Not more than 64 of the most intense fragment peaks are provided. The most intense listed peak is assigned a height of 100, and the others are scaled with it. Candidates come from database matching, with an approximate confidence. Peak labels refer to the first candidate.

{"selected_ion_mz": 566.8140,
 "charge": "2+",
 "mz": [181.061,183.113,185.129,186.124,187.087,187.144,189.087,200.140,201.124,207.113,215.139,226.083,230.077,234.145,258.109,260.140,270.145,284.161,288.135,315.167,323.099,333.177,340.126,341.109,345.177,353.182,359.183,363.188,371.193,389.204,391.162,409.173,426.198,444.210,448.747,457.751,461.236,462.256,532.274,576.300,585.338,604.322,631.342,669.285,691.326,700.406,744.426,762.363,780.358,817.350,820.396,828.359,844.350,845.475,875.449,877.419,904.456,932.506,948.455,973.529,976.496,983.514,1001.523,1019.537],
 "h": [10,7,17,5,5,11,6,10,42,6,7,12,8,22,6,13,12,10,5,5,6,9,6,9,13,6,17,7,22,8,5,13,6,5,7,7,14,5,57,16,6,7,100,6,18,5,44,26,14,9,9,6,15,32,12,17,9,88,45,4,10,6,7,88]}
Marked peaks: b2-H2O = 183.113, int(TI-CO) = 187.144, int(ST) = 189.087, y2-H2O = 200.140, b2 = 201.124, int(TI) = 215.139, b3-H2O = 270.145, y3-H2O = 315.167, y3 = 333.177, b4-H2O = 371.193, b4 = 389.204, y4-NH3 = 444.210, y9-H2O++ = 457.751, y4 = 461.236, y5 = 532.274, y6 = 631.342, y7 = 744.426, y8 = 845.475, y9 = 932.506, y10-H2O = 1001.523, y10 = 1019.537
Putative IDs:
  ISSTIVAQS(+27.99)AK, good, 90%
Chemical formula: C48H85N13O18
Theoretical neutral mass: 1131.6136 Da
Bond coverage: 8 of 10
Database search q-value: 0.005
Precursor neutral mass: 1131.613 Da

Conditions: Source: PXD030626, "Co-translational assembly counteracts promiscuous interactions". Sample from Saccharomyces cerevisiae. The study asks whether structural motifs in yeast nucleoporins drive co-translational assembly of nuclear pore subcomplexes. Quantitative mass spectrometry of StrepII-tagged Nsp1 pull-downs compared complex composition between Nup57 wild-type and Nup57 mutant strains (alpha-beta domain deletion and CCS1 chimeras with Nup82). The sample: material: affinity pull-down eluate. The digestion used trypsin. Spectra from Orbitrap Fusion Lumos. Where isotope peaks gave a fragment's charge, it was converted to its singly charged m/z.